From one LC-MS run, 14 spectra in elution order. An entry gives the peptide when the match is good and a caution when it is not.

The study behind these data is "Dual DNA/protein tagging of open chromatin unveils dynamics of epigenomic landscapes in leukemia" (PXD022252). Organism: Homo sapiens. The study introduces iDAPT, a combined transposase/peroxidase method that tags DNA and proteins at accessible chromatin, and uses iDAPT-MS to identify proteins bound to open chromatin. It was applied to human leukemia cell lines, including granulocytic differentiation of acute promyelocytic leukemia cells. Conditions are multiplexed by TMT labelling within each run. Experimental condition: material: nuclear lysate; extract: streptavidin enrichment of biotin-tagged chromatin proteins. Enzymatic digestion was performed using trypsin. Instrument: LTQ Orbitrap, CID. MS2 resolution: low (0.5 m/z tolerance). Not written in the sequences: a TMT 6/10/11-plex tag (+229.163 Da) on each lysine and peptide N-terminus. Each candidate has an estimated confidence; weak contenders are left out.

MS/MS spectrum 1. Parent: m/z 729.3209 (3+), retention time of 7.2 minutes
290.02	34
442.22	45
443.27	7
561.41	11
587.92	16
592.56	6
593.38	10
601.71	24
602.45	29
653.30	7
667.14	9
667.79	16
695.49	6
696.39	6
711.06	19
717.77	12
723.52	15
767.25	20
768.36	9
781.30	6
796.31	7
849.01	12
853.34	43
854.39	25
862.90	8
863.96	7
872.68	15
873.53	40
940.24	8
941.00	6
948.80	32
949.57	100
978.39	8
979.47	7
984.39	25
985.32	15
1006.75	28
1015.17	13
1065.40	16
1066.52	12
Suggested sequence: PDGPGGGPGGSHMGGNYGDDR
How sure: very strong
Precursor mass error: -1.7 ppm
Identified fragments:
y2	290.02
y7	796.31
y8	853.34
y9	984.39
y10 2+	561.41
y19 2+	872.68
b2	442.22
b5	653.30
b10	978.39
b11	1065.40
b12 2+	601.71
b13 2+	667.79
b16 2+	781.30
b17 2+	862.90
b19 2+	948.80
b20 2+	1006.75
b7 or y16 2+	767.25
parent-H2O 3+	723.52
b2 M+1	443.27
y8 M+1	854.39
y9 M+1	985.32
b11 M+1	1066.52

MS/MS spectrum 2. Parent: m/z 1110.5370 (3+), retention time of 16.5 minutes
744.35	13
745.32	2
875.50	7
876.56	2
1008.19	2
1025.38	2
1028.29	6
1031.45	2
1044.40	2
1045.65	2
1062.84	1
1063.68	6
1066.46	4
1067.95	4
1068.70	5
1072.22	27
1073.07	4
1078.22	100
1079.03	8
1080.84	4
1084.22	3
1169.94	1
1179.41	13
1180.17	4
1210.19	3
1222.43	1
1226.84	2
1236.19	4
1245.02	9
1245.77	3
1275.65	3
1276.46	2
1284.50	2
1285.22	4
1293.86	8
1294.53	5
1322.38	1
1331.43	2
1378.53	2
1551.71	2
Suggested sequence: RGEGDAPFSEPGTTSTQRPSS[+79.9663]PETATK
How sure: moderate
Other candidates: RGEGDAPFSEPGTTSTQRPS[+79.9663]SPETATK (very weak)
Identified fragments for the first candidate:
y6	875.50
y17 2+	1028.29
y22 2+	1293.86
b5	744.35
b10	1275.65
y22-H3PO4 2+	1245.02
b21-H3PO4 2+	1179.41
parent-H3PO4 3+	1078.22
b5 M+1	745.32
y6 M+1	876.56
b10 M+1	1276.46

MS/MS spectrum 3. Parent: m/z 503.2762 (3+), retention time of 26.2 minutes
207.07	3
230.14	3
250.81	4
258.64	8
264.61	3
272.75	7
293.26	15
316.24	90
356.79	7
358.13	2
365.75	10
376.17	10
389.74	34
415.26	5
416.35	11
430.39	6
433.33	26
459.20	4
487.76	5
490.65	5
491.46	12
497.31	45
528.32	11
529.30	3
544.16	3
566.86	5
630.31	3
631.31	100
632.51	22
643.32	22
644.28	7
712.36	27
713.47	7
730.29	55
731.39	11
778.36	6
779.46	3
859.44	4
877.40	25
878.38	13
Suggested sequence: QGLDSFDT[-18.0106]GK
How sure: weak
Other candidates: QGLDSFD[-18.0106]TGK (very weak)
Identified fragments for the first candidate:
y1	376.17
y3 2+	258.64
y4	631.31
y4 2+	316.24
y5	778.36
y5 2+	389.74
y7 2+	490.65
b1	358.13
b3	528.32
b4	643.32
b5	730.29
b5 2+	365.75
b6	877.40
b5-H2O	712.36
b5-H2O 2+	356.79
b6-H2O	859.44
b7-H2O 2+	487.76
y2 or y6 2+	433.33
y4 M+1	632.51
b4 M+1	644.28
b5-H2O M+1	713.47
b5 M+1	731.39
y5 M+1	779.46
b6 M+1	878.38

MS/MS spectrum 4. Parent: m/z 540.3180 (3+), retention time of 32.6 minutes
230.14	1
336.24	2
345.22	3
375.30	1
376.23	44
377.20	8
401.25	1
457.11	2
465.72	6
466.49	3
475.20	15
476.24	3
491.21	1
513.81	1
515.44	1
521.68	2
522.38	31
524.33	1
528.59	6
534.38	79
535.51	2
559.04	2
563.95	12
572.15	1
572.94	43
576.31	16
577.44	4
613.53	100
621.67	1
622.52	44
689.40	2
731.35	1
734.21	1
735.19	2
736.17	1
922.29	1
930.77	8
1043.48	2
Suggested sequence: ALSGNEELTVK
How sure: strong
Precursor mass error: -1.3 ppm
Identified fragments:
y1	376.23
y2	475.20
y3	576.31
y4 2+	345.22
b8 2+	522.38
b9 2+	572.94
b10 2+	622.52
b9-H2O 2+	563.95
b10-H2O 2+	613.53
parent-H2O 3+	534.38
y1 M+1	377.20
y2 M+1	476.24
y3 M+1	577.44

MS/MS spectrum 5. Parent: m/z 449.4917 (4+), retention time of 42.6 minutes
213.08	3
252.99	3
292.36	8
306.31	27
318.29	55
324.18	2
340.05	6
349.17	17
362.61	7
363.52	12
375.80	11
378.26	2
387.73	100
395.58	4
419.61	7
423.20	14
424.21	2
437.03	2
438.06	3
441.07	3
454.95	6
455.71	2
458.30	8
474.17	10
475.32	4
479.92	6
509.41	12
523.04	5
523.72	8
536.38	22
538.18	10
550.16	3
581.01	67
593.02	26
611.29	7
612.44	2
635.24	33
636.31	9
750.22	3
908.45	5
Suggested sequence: MIHLLAHDPDFTR
How sure: very strong
Precursor mass error: -4.0 ppm
Identified fragments:
y3	423.20
y4	538.18
y5	635.24
y5 2+	318.29
y6	750.22
y6 2+	375.80
y9 2+	536.38
y10 2+	593.02
b2	474.17
b3	611.29
b3 2+	306.31
b4 2+	362.61
b6	908.45
b6 2+	454.95
b7 3+	349.17
b8 2+	581.01
b8 3+	387.73
y3 M+1	424.21
b2 M+1	475.32
b3 M+1	612.44
y5 M+1	636.31

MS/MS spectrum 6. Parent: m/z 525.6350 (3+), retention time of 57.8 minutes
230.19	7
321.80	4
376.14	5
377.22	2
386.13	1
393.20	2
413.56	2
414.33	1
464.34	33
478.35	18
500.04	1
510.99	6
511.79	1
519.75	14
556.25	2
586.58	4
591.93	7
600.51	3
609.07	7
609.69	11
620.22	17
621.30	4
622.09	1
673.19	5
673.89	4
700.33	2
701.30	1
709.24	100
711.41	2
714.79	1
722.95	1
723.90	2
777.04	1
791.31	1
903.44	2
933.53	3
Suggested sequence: YAILNEPFK and a sodium ion in place of a proton (+21.982 Da), position not fixed by the fragments
How sure: strong
Identified fragments:
y1	376.14
y3	620.22
y7 2+	556.25
b2	464.34
b6 2+	478.35
b8 2+	600.51
parent-H2O 3+	519.75
y1 M+1	377.22
y3 M+1	621.30

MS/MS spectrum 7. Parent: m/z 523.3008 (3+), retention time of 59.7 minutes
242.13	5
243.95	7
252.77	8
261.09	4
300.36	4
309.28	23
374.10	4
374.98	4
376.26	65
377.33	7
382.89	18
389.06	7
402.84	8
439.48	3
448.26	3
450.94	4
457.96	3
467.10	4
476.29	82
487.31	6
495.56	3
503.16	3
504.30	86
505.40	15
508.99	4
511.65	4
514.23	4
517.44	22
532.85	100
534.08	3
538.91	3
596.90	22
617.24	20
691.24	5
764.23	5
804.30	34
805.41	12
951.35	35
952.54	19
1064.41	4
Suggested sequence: AN[+0.9840]SMGLFLQK
How sure: strong
Precursor mass error: -2.5 ppm
Identified fragments:
y1	376.26
y2	504.30
y3	617.24
y3 2+	309.28
y4	764.23
y4 2+	382.89
y5 2+	439.48
b3	503.16
b5	691.24
b6	804.30
b6 2+	402.84
b7	951.35
b7 2+	476.29
b8	1064.41
b8 2+	532.85
b9 2+	596.90
parent-H2O 3+	517.44
y1 M+1	377.33
y2 M+1	505.40
b6 M+1	805.41
b7 M+1	952.54

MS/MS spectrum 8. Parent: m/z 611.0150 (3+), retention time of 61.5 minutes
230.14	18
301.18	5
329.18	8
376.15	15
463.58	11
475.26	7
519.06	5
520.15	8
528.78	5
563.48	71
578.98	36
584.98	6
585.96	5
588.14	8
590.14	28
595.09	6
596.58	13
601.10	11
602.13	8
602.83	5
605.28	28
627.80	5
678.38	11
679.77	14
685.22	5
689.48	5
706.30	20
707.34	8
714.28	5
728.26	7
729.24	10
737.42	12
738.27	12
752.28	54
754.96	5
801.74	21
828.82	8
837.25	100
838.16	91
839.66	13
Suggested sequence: VFTEANLVSVGSK with a sodium ion in place of a proton (+21.982 Da); the site is not settled
How sure: strong
Identified fragments:
y1	376.15
y3	520.15
y5	706.30
y10 2+	627.80
y11 2+	678.38
y12 2+	752.28
b1	329.18
b4	728.26
b8 2+	563.48
a1	301.18
parent-H2O 3+	605.28
y5 M+1	707.34

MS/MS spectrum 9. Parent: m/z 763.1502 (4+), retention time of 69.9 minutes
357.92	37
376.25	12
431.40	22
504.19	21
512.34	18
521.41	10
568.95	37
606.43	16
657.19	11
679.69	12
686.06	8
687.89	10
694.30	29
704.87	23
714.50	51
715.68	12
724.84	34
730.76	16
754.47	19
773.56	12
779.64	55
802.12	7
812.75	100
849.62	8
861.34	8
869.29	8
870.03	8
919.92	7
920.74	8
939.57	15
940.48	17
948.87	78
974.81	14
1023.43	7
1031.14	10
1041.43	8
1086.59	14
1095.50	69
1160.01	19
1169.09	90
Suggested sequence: NTPSPDVTLGTNPGTEDIQFPIQK with a sodium ion in place of a proton (+21.982 Da); the site is not settled
How sure: weak
Identified fragments:
y1	376.25
y2	504.19
y4	714.50
y4 2+	357.92
y5	861.34
y5 2+	431.40
y12 2+	812.75
y13 2+	869.29
y14 2+	919.92
y15 2+	948.87
b7	940.48
b8	1041.43
b8 2+	521.41
b10 2+	606.43
b17 2+	974.81
b18 2+	1031.14
b19 2+	1095.50
y15-H2O 2+	939.57
b8-H2O	1023.43
b12-H2O 2+	704.87
y4 M+1	715.68

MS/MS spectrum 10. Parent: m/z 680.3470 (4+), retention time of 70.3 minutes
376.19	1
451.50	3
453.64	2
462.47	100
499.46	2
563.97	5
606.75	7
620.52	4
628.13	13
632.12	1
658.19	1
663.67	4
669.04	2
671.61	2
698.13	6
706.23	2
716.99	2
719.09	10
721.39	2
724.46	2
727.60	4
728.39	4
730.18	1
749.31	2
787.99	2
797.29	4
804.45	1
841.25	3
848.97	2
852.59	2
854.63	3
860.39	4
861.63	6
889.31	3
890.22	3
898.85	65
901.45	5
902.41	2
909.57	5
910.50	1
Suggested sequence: GLTMLDHEQVTPEDPGAQFLIR with a sodium ion in place of a proton (+21.982 Da); the site is not settled
How sure: weak
Identified fragments:
y8	901.45
y15 2+	861.63
b6	860.39
b7 2+	499.46
b8 2+	563.97
b9 2+	628.13
b14 2+	909.57
b11-H2O 2+	719.09
y8 M+1	902.41

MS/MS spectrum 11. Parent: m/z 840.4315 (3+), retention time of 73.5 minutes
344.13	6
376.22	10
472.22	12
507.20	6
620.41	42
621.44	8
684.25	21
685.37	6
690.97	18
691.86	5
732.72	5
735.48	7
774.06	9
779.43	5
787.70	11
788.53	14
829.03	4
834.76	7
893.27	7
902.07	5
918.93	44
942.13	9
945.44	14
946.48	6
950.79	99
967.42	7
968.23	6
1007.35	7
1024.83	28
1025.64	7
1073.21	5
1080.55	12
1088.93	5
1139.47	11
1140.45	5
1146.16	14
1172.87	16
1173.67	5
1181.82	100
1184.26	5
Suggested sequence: none found

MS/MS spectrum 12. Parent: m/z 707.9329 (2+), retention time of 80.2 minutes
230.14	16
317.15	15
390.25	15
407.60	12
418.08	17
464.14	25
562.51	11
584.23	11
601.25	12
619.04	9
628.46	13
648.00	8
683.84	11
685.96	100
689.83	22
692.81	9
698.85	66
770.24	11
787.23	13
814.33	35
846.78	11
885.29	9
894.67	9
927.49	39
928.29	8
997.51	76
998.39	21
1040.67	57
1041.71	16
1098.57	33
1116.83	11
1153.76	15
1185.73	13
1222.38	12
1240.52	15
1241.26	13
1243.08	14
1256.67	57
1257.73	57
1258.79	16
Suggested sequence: STPLWLLLSR
How sure: very strong
Precursor mass error: -2.4 ppm
Identified fragments:
y5	601.25
y6	787.23
y8	997.51
y9	1098.57
b1	317.15
b2	418.08
b4	628.46
b5	814.33
b6	927.49
b7	1040.67
b8	1153.76
b9	1240.52
y5-NH3	584.23
a2	390.25
parent-H2O 2+	698.85
b6 M+1	928.29
y8 M+1	998.39
b7 M+1	1041.71

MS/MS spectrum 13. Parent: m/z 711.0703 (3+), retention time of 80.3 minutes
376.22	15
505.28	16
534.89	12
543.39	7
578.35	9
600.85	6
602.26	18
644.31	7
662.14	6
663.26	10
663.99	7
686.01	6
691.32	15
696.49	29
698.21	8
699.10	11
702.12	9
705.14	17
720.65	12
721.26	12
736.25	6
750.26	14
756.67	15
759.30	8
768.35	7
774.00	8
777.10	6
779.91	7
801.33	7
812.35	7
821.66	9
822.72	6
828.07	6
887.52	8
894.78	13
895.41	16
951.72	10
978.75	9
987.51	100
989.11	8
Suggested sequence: LFQTNTELLELTTK with a sodium ion in place of a proton (+21.982 Da) (unlocalised)
How sure: weak
Identified fragments:
y1	376.22
y3	578.35
y4	691.32
y12 2+	821.66
y13 2+	895.41
b7 2+	543.39
b10 2+	721.26
b12 2+	828.07
y12-H2O 2+	812.35
b11-H2O 2+	768.35
parent-H2O 3+	705.14

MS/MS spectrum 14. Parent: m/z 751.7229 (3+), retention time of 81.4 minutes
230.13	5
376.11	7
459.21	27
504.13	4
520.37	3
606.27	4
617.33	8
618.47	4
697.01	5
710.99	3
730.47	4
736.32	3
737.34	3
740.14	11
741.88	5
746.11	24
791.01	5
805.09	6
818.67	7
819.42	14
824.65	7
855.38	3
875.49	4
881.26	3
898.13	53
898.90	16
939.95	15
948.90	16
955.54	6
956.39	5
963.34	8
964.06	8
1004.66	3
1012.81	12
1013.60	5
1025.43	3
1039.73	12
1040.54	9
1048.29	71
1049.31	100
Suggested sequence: NDFMGSLSFGISELQK plus a sodium ion in place of a proton (+21.982 Da), site not determined
How sure: strong
Identified fragments:
y1	376.11
y2	504.13
y3	617.33
y5	855.38
y7	1025.43
y11 2+	730.47
y13 2+	824.65
y14 2+	898.13
y15 2+	955.54
b2	459.21
b3	606.27
b6	881.26
b14 2+	875.49
y3 M+1	618.47